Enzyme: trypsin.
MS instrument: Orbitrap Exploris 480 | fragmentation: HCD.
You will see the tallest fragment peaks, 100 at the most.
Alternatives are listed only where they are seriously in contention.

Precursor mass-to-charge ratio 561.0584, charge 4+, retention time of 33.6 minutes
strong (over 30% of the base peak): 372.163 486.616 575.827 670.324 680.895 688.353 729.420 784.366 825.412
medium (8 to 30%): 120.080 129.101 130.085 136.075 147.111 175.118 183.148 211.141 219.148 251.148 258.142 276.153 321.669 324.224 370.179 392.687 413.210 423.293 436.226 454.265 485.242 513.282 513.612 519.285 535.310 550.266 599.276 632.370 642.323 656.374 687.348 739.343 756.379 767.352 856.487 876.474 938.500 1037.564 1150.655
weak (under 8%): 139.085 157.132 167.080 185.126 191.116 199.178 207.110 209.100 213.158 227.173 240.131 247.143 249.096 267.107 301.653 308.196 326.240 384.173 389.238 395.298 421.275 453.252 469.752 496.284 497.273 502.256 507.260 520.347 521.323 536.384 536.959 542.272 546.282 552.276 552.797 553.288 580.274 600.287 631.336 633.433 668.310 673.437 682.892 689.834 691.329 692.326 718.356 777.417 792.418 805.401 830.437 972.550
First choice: YAHLGGANPPIIVIHGNQIEK
Match confidence: almost certain
PTMs: none
Calculated mass: 2240.2066 Da
Explained intensity: 68%
Bond coverage: 16 of 20
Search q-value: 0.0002
Residues the ladder does not order: Y1-H3, G6-A7, N17-Q18
Fragment assignments: y12²⁺ at 680.895, y13³⁺ at 486.616, b8 at 784.366, y13²⁺ at 729.420, b7 at 670.324, y7 at 825.412, b3 at 372.163, y6 at 688.353, y10²⁺ at 575.827, y8 at 938.500, int(PI) at 211.141, int(PI-CO) at 183.148, y1 at 147.111, y7²⁺ at 413.210, int(PII) at 324.224, Y immonium at 136.075, y9 at 1037.564, y12³⁺ at 454.265, int(PIIV) at 423.293, y1-H2O at 129.101, b4 at 485.242, y10 at 1150.655, y11²⁺ at 632.370, y1-NH3 at 130.085, y9²⁺ at 519.285, y2 at 276.153, int(HL) at 251.148, b8²⁺ at 392.687, y2-H2O at 258.142, y3 at 389.238, b5 at 542.272, y5 at 631.336, int(PPI) at 308.196, a2 at 207.110, int(PPIIV) at 520.347, int(PIIVIH) at 673.437, int(IV) at 213.158, int(IIV) at 326.240, y8²⁺ at 469.752, int(II) at 227.173, b8-NH3²⁺ at 384.173, int(II-CO) at 199.178, b11²⁺ at 546.282, int(PPII) at 421.275, int(AH) at 209.100